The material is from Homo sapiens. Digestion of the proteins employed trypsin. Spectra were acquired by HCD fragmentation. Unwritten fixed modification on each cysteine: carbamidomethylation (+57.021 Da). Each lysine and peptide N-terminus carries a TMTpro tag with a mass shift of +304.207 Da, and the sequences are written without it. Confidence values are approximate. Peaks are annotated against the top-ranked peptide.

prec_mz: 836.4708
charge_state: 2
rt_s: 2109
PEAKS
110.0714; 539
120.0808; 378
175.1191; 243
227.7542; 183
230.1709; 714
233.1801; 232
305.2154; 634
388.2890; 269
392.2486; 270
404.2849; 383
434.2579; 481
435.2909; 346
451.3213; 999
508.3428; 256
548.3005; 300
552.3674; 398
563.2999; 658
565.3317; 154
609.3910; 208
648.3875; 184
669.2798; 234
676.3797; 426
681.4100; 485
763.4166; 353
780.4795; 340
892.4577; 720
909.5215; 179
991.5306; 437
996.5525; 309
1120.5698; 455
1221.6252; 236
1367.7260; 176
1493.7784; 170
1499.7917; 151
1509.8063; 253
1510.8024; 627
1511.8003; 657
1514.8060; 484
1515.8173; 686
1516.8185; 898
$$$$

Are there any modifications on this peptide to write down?
None to report.

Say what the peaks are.
y1 at 451.3213, y2 at 552.3674, y3 at 681.4100, y4 at 780.4795, y5 at 909.5215, y6 at 996.5525, b1 at 434.2579, b2 at 563.2999, b3 at 676.3797, b4 at 763.4166, b5 at 892.4577, b6 at 991.5306, b7 at 1120.5698, b8 at 1221.6252, a3 at 648.3875, cleaved tag at 305.2154

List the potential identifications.
EELSEVETK, 0.99